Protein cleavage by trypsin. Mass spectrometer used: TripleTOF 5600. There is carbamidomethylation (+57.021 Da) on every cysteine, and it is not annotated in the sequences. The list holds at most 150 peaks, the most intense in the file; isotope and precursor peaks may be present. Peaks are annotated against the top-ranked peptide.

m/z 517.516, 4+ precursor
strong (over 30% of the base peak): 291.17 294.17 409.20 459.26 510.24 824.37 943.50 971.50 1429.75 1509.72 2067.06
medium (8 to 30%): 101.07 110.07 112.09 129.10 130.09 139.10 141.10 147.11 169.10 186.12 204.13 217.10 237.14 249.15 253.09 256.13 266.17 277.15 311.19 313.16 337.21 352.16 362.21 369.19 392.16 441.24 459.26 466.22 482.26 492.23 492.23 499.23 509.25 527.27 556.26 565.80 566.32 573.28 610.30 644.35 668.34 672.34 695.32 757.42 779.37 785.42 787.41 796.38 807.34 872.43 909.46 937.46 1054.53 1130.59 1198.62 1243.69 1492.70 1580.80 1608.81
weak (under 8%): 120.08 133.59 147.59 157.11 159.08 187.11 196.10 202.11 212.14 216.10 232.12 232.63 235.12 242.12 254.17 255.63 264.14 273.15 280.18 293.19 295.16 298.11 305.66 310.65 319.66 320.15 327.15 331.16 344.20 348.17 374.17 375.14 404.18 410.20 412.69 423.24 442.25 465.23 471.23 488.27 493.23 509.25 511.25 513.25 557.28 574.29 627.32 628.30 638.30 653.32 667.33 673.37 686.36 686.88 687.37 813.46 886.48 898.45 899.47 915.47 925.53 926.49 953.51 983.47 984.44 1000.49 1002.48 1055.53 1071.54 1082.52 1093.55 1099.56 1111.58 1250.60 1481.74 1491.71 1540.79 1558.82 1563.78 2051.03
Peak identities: y(5) 459.26 | b(3) 409.20 | y(3) 291.17 | b(13) 1509.72 | y(14) 1429.75 | precursor 2067.06 | b(4) 510.24 | b(7) 824.37 | b(2) 294.17 | b(14) 1608.81 | y(1)-H2O 129.10 | y(2) 204.13 | y(4) 362.21 | b(2)-NH3 277.15 | a(14) 1580.80 | b(14)-NH3^2 796.38 | y(11)^2 565.80 | imm. H 110.07 | internal PAS 256.13 | y(12) 1243.69 | b(9)-NH3^2 509.25 | b(8)^3 313.16 | a(8) 909.46 | y(1)-NH3 130.09 | b(6) 695.32 | b(7)-NH3 807.34 | b(3)-NH3 392.16 | imm. Q 101.07 | b(13)-NH3 1492.70 | internal HD 253.09 | b(8) 937.46 | b(4)-H2O 492.23 | y(2)-H2O 186.12 | y(1) 147.11 | a(2) 266.17 | y(11) 1130.59 | internal PRD 369.19 | y(5)-H2O 441.24 | b(5) 638.30 | y(4)-H2O 344.20 | b(11)^2 653.32 | internal AS 159.08 | b(6)^2 348.17 | y(3)-H2O 273.15 | imm. F 120.08 | b(5)-H2O^2 310.65 | b(2)^2 147.59 | precursor-NH3^4 513.25 | b(13)-H2O 1491.71 | b(3) 13C 410.20 | b(5)^2 319.66 | b(7)-NH3^2 404.18 | y(2)-NH3 187.11 | b(4)^2 255.63 | y(15)-NH3 1540.79 | y(13)^2 686.88 | b(3)-H2O^2 196.10 | internal ASG 216.10 | b(7)^2 412.69 | b(4) 13C 511.25 | y(11)-NH3^2 557.28
ID: RHDTQGELPRDFGVPASGK (high)
Explained intensity: 57%